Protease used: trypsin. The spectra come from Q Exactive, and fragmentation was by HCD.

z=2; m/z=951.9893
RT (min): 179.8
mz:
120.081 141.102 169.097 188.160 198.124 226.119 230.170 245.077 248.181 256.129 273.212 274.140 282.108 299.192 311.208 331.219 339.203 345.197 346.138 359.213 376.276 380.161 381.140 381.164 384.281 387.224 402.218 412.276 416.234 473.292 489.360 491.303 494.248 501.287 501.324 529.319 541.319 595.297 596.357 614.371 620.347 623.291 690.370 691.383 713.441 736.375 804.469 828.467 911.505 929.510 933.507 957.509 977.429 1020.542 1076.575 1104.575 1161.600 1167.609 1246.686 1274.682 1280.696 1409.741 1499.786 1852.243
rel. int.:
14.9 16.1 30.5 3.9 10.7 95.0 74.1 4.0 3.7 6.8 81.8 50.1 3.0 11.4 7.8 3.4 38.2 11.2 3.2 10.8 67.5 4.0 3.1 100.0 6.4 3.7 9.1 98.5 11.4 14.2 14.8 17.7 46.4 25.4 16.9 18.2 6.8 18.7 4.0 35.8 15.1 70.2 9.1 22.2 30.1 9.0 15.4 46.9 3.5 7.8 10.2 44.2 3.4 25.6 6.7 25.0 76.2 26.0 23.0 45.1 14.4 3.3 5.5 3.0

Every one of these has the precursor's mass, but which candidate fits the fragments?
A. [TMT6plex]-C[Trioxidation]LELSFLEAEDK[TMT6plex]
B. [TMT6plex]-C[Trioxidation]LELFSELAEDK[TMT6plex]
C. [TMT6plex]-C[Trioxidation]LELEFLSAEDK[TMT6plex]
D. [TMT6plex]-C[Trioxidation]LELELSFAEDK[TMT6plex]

Option B.

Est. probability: 0.90
Matched peaks: [(381.164, "b1"), (230.170, "intact tag"), (623.291, "b3"), (376.276, "y1"), (494.248, "b2"), (1167.609, "y8"), (1020.542, "y7"), (691.383, "y4"), (595.297, "a3"), (491.303, "y2"), (804.469, "y5"), (620.347, "y3"), (120.081, "imm. F"), (1280.696, "y9"), (473.292, "y2-18"), (933.507, "y6"), (736.375, "b4"), (1409.741, "y10")]